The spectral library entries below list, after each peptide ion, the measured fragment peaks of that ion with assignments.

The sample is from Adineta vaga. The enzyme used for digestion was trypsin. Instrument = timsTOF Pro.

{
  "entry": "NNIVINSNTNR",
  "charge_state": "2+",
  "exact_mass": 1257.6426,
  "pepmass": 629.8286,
  "mz": [229.093,280.128,297.157,308.126,315.188,325.150,342.177,390.213,396.225,413.249,424.223,441.250,442.246,475.265,504.254,537.304,591.285,604.302,621.317,687.319,688.299,705.329,716.300,749.363,767.350,767.371,776.455,801.384,802.401,818.412,854.396,900.460,917.479,927.466,946.557,955.458,983.468,1030.564,1042.476,1111.563],
  "rel_int": [14,3,8,3,3,7,33,4,12,3,6,15,5,7,8,5,17,10,5,3,6,62,3,3,4,12,4,13,3,96,18,10,100,8,4,11,12,20,5,3],
  "ion": ["b2","","","","","b3-NH3","b3","y3","","a4","b4-NH3","b4","","","y4","b5-NH3","y5","","precursor-NH3^2+","y6-H2O","y6-NH3","y6","","","","","","y7-NH3","","y7","","y8-NH3","y8","","","","","y9","",""]
}
Reliability: 0.99

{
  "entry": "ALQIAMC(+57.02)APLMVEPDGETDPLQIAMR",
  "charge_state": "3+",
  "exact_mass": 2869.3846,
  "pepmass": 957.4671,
  "mz": [313.189,377.200,399.151,426.272,490.279,497.310,545.250,545.275,570.299,615.224,618.340,628.331,628.352,641.322,644.294,721.850,786.377,788.369,788.383,803.357,805.360,828.479,859.416,922.456,924.440,943.501,959.757,960.123,960.430,1003.005,1006.492,1042.017,1044.549,1069.557,1132.576,1187.556,1200.595,1428.707,1442.699,1444.692],
  "rel_int": [10,17,12,15,7,19,7,7,10,27,9,9,10,7,7,100,15,8,7,8,7,33,42,8,10,16,43,8,29,8,14,14,7,18,12,9,9,16,23,14],
  "ion": ["b3","y3","internal EPDG","b4","y4","b5","","","internal PLMVE","internal PDGETD","y5","","b6","","","y13^2+","y14^2+","","b7","","","y7","b8","","","y8","","","","","y18^2+","y19^2+","y9","b10","","y21^2+","b11","b13","y13",""]
}
Reliability: 0.99